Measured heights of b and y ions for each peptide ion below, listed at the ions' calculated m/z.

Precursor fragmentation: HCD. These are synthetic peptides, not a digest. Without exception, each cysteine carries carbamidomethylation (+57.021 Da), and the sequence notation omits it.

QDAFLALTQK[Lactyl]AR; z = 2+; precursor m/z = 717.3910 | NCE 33
175.12	19	y1
244.09	26	b2
246.16	5	y2
315.13	35	b3
446.27	7	y3
462.20	8	b4
574.33	11	y4
575.28	2	b5
595.85	1	y10²⁺
646.32	1	b6
675.38	47	y5
788.46	56	y6
859.50	100	y7
972.58	62	y8
1119.65	35	y9
1190.69	22	y10
1305.72	8	y11

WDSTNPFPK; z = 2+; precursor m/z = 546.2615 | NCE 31
147.11	27	y1
244.17	100	y2
301.67	1	y5²⁺
302.11	12	b2
352.19	5	y6²⁺
391.23	15	y3
453.22	1	y8²⁺
488.29	36	y4
602.33	13	y5
604.24	1	b5
701.29	1	b6
703.38	15	y6
790.41	43	y7
905.44	65	y8
945.41	1	b8

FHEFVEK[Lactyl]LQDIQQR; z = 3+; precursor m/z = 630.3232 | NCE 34
143.07	2	b2²⁺
175.12	100	y1
285.13	6	b2
303.18	3	y2
414.18	7	b3
431.24	5	y3
544.32	7	y4
659.35	17	y5
660.31	5	b5
673.32	4	b10²⁺
787.41	18	y6
900.49	9	y7
989.47	6	b7
1102.56	9	b8

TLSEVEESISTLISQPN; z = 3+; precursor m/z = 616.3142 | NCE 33
133.06	9	y1
215.14	28	b2
230.11	100	y2
302.17	6	b3
530.28	4	b5
659.32	5	b6
788.37	5	b7
875.40	5	b8

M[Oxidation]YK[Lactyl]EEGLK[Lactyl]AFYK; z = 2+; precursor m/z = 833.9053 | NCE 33
147.11	38	y1
310.18	63	y2
311.11	19	b2
457.24	54	y3
511.22	94	b3
528.28	67	y4
570.27	2	b8²⁺
640.26	10	b4
678.86	6	y10²⁺
728.40	48	y5
769.31	3	b5
826.33	3	b6
841.48	12	y6
898.50	76	y7
939.41	9	b7
1027.55	69	y8
1156.59	100	y9
1210.57	5	b9
1356.70	57	y10
1519.77	10	y11

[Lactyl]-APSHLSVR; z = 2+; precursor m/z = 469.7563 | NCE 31
144.07	7	b1
175.12	10	y1
241.12	7	b2
274.19	1	y2
306.18	35	y5²⁺
328.15	3	b3
349.70	13	y6²⁺
361.22	15	y3
398.23	100	y7²⁺
465.21	5	b4
474.30	28	y4
578.29	2	b5
611.36	21	y5
665.33	1	b6
698.39	29	y6
795.45	20	y7